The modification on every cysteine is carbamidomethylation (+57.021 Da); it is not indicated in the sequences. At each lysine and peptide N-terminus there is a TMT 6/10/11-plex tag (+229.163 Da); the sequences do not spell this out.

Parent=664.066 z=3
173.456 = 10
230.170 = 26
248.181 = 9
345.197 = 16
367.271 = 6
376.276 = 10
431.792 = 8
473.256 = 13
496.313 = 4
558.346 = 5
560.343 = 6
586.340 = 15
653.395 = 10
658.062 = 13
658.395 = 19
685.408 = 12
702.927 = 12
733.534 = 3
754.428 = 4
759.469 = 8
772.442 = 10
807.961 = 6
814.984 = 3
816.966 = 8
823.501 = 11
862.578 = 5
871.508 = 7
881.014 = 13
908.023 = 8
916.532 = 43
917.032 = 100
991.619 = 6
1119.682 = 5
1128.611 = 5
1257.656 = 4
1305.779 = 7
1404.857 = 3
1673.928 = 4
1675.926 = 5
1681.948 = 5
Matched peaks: [(230.17, "whole tag"), (345.20, "b1"), (367.27, "y2 2+"), (376.28, "y1"), (431.79, "y3 2+"), (473.26, "b2"), (496.31, "y4 2+"), (558.35, "a3"), (560.34, "y5 2+"), (586.34, "b3"), (653.40, "y7 2+"), (658.06, "p-H2O 3+"), (658.40, "p-NH3 3+"), (685.41, "b4"), (702.93, "y8 2+"), (733.53, "y2"), (754.43, "b5-H2O"), (759.47, "y9 2+"), (772.44, "b5"), (807.96, "b10 2+"), (814.98, "y10-NH3 2+"), (823.50, "y10 2+"), (862.58, "y3"), (871.51, "b6"), (991.62, "y4"), (1119.68, "y5"), (1128.61, "b8"), (1257.66, "b9"), (1305.78, "y7"), (1404.86, "y8")]
Assignment: DQIVSVQEEKK
ID confidence: 99%
Close rivals: -
PTMs: only the fixed ones | Elemental formula: C79[13C]12H155N18[15N]3O27 | Monoisotopic mass: 1989.1715 Da | Residues whose order the peaks leave open: none

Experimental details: Taxon: Homo sapiens. The sample: material: sperm from semen; clinical group: normal. The proteins underwent trypsin digestion. MS instrument: Orbitrap Fusion | fragmentation: HCD.